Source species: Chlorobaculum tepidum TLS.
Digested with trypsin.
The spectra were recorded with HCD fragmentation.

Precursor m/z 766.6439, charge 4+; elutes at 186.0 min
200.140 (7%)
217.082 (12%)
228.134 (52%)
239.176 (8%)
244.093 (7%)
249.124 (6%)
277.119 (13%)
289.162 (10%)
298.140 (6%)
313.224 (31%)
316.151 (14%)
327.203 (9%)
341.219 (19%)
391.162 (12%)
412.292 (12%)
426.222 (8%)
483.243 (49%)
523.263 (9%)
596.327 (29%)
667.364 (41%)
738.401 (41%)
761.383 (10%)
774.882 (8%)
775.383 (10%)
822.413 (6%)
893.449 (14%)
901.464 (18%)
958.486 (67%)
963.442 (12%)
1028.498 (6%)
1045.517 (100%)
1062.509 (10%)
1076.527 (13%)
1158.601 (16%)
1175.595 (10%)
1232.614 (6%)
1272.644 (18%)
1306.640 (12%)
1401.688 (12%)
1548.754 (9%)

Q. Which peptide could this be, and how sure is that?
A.
#1 GLGLVSEVFKDEQIFENLSGYAAIGHNR, 0.99

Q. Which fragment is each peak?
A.
1045.517	y10
958.486	y9
228.134	b3
483.243	y4
667.364	y6
738.401	y7
313.224	a4
596.327	y5
341.219	b4
1272.644	y12
901.464	y8
1158.601	y11
316.151	internal VSE
277.119	internal FE
391.162	internal FEN
217.082	internal SE
1401.688	y13
775.383	y14++ isotope
289.162	y2
523.263	y10++
1548.754	y14
774.882	y14++
426.222	y3
244.093	internal EN
200.140	a3
249.124	internal FE-CO
1028.498	y10-NH3
298.140	internal VSE-H2O
822.413	y15-H2O++

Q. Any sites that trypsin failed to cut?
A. Count: 1. Location: after K10.

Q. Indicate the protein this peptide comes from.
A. Amidophosphoribosyltransferase (purF, Q8KFL3), residues 53 to 80.